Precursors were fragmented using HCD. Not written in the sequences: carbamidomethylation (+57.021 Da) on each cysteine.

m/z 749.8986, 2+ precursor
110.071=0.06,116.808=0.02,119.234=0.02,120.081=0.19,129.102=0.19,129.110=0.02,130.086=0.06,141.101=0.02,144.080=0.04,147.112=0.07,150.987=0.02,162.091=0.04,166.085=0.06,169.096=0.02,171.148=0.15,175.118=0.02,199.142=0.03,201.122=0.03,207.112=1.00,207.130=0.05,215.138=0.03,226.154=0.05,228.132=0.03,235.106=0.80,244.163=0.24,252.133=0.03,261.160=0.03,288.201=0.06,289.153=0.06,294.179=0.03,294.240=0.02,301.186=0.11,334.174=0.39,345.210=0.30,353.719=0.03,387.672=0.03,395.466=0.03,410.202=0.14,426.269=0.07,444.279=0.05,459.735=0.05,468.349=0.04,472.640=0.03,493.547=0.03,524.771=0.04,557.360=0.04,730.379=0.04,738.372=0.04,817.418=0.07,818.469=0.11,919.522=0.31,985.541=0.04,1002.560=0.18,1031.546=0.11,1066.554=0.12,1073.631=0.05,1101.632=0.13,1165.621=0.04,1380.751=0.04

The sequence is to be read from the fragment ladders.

The precursor sits at m/z 749.8986 with charge 2+, so the neutral mass is 1497.783 Da.

y ions read from the C-terminal end; the starting point is water plus a proton (19.018):
y1 147.112: +128.094 = K
y2 244.163: +97.051 = P
y3 345.210: +101.047 = T
y4 444.279: +99.069 = V
y5 557.360: +113.081 = L/I
y7 818.469: +261.109 = a mass that would fit F + N
y8 919.522: +101.053 = T
y9 1066.554: +147.032 = M(+15.99)
y10 1165.621: +99.067 = V
Going from the last y ion to the whole peptide (MH+): 333.17 = a gap (residues unknown)

Stepping through the b ions from the N-terminus, beginning from a proton (1.007):
b2 235.106: +234.099 = a mass that would fit A + Y, or F + S, or H + P
b3 334.174: +99.068 = V

Putting the steps together: [gap 234.099]VVM(ox)T[gap 261.109]LVTPK. This is not a full sequence. Leu and Ile weigh the same, so both are written L.

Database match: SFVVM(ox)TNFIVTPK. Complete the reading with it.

234.099: SF, 234.100 by calculation
261.109: NF, 261.111 by calculation
Calculated mass 1497.790 Da; observed 1497.783 Da.

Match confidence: 99%
Ions assigned: 147.11 is y1 | 244.16 is y2 | 345.21 is y3 | 444.28 is y4 | 557.36 is y5 | 818.47 is y7 | 919.52 is y8 | 1066.55 is y9 | 1165.62 is y10 | 235.11 is b2 | 334.17 is b3 | 129.10 is y1-H2O | 130.09 is y1-NH3 | 226.15 is y2-H2O | 426.27 is y4-H2O | 1002.56 is y9-CH4SO | 524.77 is y9-H2O^2+ | 207.11 is a2 | 171.15 is VV-CO internal | 199.14 is VV internal | 201.12 is VT internal | 261.16 is FI internal | 120.08 is immonium F